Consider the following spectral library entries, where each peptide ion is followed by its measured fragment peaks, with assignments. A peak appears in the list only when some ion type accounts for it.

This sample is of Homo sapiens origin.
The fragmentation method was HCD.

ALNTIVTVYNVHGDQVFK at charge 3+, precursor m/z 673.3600
mass: 147.113 y: 210 label: y1
mass: 157.133 y: 715 label: a2
mass: 185.128 y: 223 label: b2
mass: 197.128 y: 353 label: y3++
mass: 282.144 y: 454 label: b3-NH3
mass: 294.179 y: 183 label: y2
mass: 299.171 y: 135 label: b3
mass: 311.169 y: 118 label: internal LNT-H2O
mass: 329.182 y: 158 label: internal LNT
mass: 382.208 y: 205 label: b4-H2O
mass: 400.219 y: 146 label: b4
mass: 603.799 y: 203 label: y10++
mass: 653.331 y: 131 label: y11++
mass: 653.833 y: 140 label: y11++ isotope
mass: 693.361 y: 462 label: y6
mass: 703.853 y: 383 label: y12++
mass: 753.390 y: 999 label: y13++
mass: 809.925 y: 193 label: y14++
mass: 830.410 y: 585 label: y7
mass: 1043.525 y: 181 label: y9
mass: 1206.586 y: 378 label: y10
Certainty: 0.99

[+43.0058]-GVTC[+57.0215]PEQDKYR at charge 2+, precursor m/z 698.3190
mass: 101.071 y: 32 label: imm. Q
mass: 102.056 y: 10 label: imm. E
mass: 133.043 y: 173 label: imm. C(cam)
mass: 136.076 y: 108 label: imm. Y
mass: 172.108 y: 99 label: a2
mass: 173.129 y: 24 label: internal VT-CO
mass: 175.119 y: 185 label: y1
mass: 199.108 y: 34 label: internal PE-CO
mass: 200.103 y: 400 label: b2
mass: 201.125 y: 23 label: internal VT
mass: 227.102 y: 57 label: internal PE
mass: 234.091 y: 67 label: internal TC[+57.0215]-CO
mass: 244.075 y: 40 label: internal TC[+57.0215]-H2O
mass: 244.130 y: 26 label: internal DK
mass: 262.086 y: 112 label: internal TC[+57.0215]
mass: 273.156 y: 35 label: a3
mass: 283.140 y: 317 label: b3-H2O
mass: 301.150 y: 165 label: b3
mass: 338.182 y: 74 label: y2
mass: 355.158 y: 33 label: internal PEQ
mass: 387.134 y: 23 label: internal C[+57.0215]PE
mass: 410.702 y: 20 label: y6-H2O++
mass: 443.174 y: 20 label: b4-H2O
mass: 449.252 y: 22 label: y3-NH3
mass: 466.277 y: 205 label: y3
mass: 468.232 y: 264 label: y7++
mass: 470.187 y: 61 label: internal PEQD
mass: 539.246 y: 40 label: y8-H2O++
mass: 539.738 y: 57 label: y8-NH3++
mass: 548.247 y: 109 label: y8++
mass: 564.277 y: 10 label: y4-NH3
mass: 581.306 y: 56 label: y4
mass: 598.284 y: 25 label: internal PEQDK
mass: 598.775 y: 33 label: y9++
mass: 599.276 y: 36 label: y9++ isotope
mass: 689.807 y: 19 label: p-NH3++
mass: 691.345 y: 27 label: y5-H2O
mass: 709.363 y: 161 label: y5
mass: 820.402 y: 18 label: y6-H2O
mass: 838.407 y: 88 label: y6
mass: 917.448 y: 26 label: y7-H2O
mass: 918.432 y: 75 label: y7-NH3
mass: 935.458 y: 999 label: y7
mass: 1078.469 y: 23 label: y8-NH3
mass: 1095.488 y: 207 label: y8
mass: 1179.520 y: 19 label: y9-NH3
mass: 1196.538 y: 152 label: y9
Certainty: 0.99

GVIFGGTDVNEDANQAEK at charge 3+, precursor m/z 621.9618
mass: 120.081 y: 252 label: imm. F
mass: 129.102 y: 598 label: a2
mass: 130.086 y: 130 label: y1-NH3
mass: 147.112 y: 240 label: y1
mass: 157.097 y: 295 label: b2
mass: 216.098 y: 109 label: internal GGT
mass: 217.082 y: 40 label: internal TD
mass: 226.083 y: 68 label: internal NE-H2O
mass: 233.165 y: 255 label: internal IF-CO
mass: 243.110 y: 83 label: internal NQ
mass: 244.092 y: 106 label: internal NE
mass: 258.145 y: 116 label: y2-H2O
mass: 261.160 y: 42 label: internal IF
mass: 262.118 y: 51 label: internal FGG
mass: 270.181 y: 619 label: b3
mass: 276.155 y: 84 label: y2
mass: 329.145 y: 55 label: internal DVN
mass: 331.124 y: 103 label: internal GGTD
mass: 347.192 y: 220 label: y3
mass: 475.250 y: 193 label: y4
mass: 589.293 y: 448 label: y5
mass: 660.330 y: 620 label: y6
mass: 747.365 y: 78 label: b8
mass: 775.357 y: 999 label: y7
mass: 789.338 y: 62 label: y15-NH3++
mass: 904.395 y: 595 label: y8
mass: 1018.441 y: 981 label: y9
mass: 1117.509 y: 201 label: y10
Certainty: 0.99